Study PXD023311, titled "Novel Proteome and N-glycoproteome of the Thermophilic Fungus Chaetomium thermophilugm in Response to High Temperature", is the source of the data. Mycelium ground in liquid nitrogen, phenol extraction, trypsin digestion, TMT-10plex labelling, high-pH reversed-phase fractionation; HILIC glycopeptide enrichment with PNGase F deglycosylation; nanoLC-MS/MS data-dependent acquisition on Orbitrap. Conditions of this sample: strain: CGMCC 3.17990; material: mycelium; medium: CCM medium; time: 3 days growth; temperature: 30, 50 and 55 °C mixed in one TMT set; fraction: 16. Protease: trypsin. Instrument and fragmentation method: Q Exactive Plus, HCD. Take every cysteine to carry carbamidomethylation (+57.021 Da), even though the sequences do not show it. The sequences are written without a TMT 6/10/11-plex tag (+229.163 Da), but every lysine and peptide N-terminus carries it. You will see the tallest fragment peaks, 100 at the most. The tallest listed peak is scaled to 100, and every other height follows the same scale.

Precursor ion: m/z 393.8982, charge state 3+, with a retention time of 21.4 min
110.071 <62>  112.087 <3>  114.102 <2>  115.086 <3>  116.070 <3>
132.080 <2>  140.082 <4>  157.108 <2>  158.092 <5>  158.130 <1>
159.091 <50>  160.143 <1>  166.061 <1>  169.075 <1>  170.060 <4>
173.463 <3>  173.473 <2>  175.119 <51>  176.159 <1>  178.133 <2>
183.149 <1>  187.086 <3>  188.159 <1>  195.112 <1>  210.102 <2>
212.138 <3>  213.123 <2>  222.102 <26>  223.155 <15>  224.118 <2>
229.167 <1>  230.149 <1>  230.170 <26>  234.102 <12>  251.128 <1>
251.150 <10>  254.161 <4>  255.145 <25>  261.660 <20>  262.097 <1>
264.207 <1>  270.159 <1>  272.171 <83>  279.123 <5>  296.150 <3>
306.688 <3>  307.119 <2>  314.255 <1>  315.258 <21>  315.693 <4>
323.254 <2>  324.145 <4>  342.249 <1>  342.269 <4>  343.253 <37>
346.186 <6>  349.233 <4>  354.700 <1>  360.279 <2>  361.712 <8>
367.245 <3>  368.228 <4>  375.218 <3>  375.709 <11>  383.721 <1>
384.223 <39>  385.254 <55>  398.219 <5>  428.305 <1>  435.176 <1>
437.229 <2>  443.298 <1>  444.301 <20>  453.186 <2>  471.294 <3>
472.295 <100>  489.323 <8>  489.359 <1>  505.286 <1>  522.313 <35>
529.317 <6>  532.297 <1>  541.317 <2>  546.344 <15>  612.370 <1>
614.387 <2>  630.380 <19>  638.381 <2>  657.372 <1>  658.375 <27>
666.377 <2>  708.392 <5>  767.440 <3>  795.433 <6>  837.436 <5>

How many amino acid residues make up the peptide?
Peptide length = 7 residues.

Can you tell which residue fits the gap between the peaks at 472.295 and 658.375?
The spacing comes out at 186.080. That corresponds to tryptophan (W), residue mass 186.079.

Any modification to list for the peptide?
The answer is no.

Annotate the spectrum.
175.119 y(1), 272.171 y(2), 385.254 y(3), 522.313 y(4), 261.660 y(4)(2+), 708.392 y(5), 354.700 y(5)(2+), 837.436 y(6), 343.253 b(1), 472.295 b(2), 658.375 b(3), 795.433 b(4), 398.219 b(4)(2+), 157.108 y(1)-18, 158.092 y(1)-17, 254.161 y(2)-18, 255.145 y(2)-17, 367.245 y(3)-18, 368.228 y(3)-17, 505.286 y(4)-17, 346.186 y(5)-17(2+), 315.258 a(1), 444.301 a(2), 630.380 a(3), 767.440 a(4), 223.155 HI-28 internal, 251.150 HI internal, 296.150 WH-28 internal, 324.145 WH internal, 435.176 EWH-18 internal, 437.229 WHI internal, 453.186 EWH internal, 110.071 H immonium, 112.087 R-17 immonium, 159.091 W immonium, 230.170 intact tag

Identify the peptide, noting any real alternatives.
IEWHIPR
Certainty: high, 99%

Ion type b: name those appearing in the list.
b1, b2, b3 and b4.

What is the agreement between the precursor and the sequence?
With a calculated m/z of 393.8994, the error comes to -3.0 ppm.